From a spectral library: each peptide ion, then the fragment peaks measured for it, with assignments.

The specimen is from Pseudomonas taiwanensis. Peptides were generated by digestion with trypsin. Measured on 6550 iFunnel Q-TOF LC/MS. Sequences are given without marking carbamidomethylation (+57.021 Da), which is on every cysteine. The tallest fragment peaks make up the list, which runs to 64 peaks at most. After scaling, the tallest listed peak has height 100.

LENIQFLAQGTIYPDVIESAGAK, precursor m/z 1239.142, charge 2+
70.064 30 imm. P
81.032 25
101.068 28
127.085 18
134.999 18
148.117 18
192.075 19
243.133 20 b2
275.169 50 y3
276.133 20
312.119 36
357.173 30 b3
443.263 21
470.264 54 b4
486.232 21
488.285 24
564.288 23
598.319 32 b5
729.414 18
745.380 18 b6
746.393 20
747.393 21
798.410 21
824.872 20
825.423 25
841.451 20 b7-NH3
858.467 23 b7
929.521 38 b8
930.506 18
940.506 23 y18++
986.511 74 y10
995.492 18
999.516 23
1057.571 17 b9
1058.560 33
1073.976 44
1097.341 22
1118.582 19
1124.812 19
1135.783 31
1141.160 21
1149.580 78 y11
1150.586 90 y11 isotope
1157.880 21
1165.634 23
1200.398 35
1206.542 30
1215.632 21 b11
1216.633 23 b11 isotope
1217.842 37
1225.202 18
1231.648 19
1233.465 26
1241.790 100
1242.110 64
1242.670 84
1262.683 28 y12
1307.065 20
1310.716 33 b12-H2O
1329.159 28
1420.733 64 y14
1472.998 23
1473.713 19
1491.782 18 b13
P(correct): 99%